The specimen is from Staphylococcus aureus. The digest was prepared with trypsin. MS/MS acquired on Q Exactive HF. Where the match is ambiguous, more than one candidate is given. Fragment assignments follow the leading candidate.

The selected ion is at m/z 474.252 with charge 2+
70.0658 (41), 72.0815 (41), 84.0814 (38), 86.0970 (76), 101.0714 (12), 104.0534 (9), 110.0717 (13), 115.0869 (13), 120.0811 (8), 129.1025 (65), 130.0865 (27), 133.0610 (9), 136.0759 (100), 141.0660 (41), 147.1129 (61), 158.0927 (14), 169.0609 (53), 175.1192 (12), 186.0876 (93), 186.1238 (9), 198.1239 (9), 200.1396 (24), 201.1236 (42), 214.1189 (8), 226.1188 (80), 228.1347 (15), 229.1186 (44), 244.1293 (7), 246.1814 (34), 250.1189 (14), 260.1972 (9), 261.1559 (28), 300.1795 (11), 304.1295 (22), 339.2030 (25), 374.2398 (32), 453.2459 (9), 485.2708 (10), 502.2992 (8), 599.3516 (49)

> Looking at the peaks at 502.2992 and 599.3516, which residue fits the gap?
Subtraction gives 97.0524, which matches the residue mass of proline (P) (97.0528).

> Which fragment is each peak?
immonium Y 136.0759 | b2 186.0876 | internal PQ 226.1188 | immonium L/I 86.0970 | y1-H2O 129.1025 | y1 147.1129 | b2-NH3 169.0609 | y5 599.3516 | immonium P 70.0658 | immonium K-NH3 84.0814 | y3 374.2398 | y2 261.1559 | y1-NH3 130.0865 | internal PQL 339.2030 | internal LN-CO 200.1396 | internal LN 228.1347 | a2 158.0927 | immonium Q 101.0714 | y5++ 300.1795 | y4-NH3 485.2708 | internal PQLN 453.2459 | internal PQ-CO 198.1239 | y4 502.2992 | y2-NH3 244.1293

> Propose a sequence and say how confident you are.
ANYPQLNK - confident

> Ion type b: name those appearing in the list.
b2.